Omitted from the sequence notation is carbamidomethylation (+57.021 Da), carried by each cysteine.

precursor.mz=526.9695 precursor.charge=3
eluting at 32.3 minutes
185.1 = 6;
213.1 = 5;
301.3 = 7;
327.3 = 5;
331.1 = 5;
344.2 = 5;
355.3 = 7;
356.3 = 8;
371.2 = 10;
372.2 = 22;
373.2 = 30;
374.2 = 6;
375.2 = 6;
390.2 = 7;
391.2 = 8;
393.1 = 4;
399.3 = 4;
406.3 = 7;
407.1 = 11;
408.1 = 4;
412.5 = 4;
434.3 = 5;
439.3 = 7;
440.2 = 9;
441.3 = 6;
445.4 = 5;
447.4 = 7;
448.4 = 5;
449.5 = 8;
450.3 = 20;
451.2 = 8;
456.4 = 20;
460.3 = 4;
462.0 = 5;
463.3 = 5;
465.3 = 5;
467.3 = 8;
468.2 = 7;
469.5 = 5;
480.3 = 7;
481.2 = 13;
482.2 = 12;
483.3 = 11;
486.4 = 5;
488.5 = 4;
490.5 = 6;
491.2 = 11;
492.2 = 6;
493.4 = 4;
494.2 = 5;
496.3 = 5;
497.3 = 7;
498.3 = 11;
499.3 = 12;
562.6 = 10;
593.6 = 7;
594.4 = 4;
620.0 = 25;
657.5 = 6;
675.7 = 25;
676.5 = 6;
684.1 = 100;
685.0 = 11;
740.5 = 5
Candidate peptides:
1) VLQDNRPVSAVVPGK | secure, 98%
Modifications: none
Elemental formula: C69H119N21O21
Monoisotopic mass: 1577.8889 Da
Matched intensity: 30%
Bonds covered: 6 of 14
From protein: Uncharacterized protein (TCDM_06720, V5BG05)
Stretches of unproven order: V1-L2, N5-V8, S9-A10, P13-K15
Peak annotations: 185.1 [a2] | 213.1 [b2] | 301.3 [y3] | 456.4 [b4 or y13(3+)] | 499.3 [y5] | 562.6 [y11(2+)] | 620.0 [y12(2+)] | 657.5 [y7] | 684.1 [y13(2+)]

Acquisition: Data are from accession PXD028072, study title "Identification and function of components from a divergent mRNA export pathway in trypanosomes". This sample is of Trypanosoma cruzi Dm28c origin. Experimental condition: strain: Dm28c; genotype: wild type. The peptides come from proteins digested with trypsin. Data were collected on LTQ Orbitrap XL ETD. Low-resolution MS/MS; allow 0.5 m/z on fragment masses.